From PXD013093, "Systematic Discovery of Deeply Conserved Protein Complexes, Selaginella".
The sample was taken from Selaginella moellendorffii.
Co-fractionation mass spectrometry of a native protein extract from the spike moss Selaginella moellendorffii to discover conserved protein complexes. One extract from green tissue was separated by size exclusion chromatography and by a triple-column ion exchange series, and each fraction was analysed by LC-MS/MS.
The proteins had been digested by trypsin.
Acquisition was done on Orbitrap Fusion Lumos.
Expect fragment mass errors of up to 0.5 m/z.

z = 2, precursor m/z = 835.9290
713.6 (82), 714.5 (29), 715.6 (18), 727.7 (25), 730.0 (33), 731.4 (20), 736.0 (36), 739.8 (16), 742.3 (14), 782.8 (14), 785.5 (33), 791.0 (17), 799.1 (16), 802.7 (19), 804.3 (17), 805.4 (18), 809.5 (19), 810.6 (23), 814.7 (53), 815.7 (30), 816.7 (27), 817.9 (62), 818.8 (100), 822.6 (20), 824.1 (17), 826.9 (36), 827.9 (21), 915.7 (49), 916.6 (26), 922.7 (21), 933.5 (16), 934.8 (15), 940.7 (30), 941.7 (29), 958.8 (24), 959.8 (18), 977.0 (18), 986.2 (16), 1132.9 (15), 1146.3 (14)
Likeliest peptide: ISPASSPFGNVDNLPR (0.60)
Neutral mass: 1669.843 Da
Ions assigned: 713.6 = y6 | 736.0 = y14(2+) | 958.8 = b10 | 940.7 = b10-H2O | 826.9 = prec-H2O(2+) | 714.5 = y6 M+1 | 959.8 = b10 M+1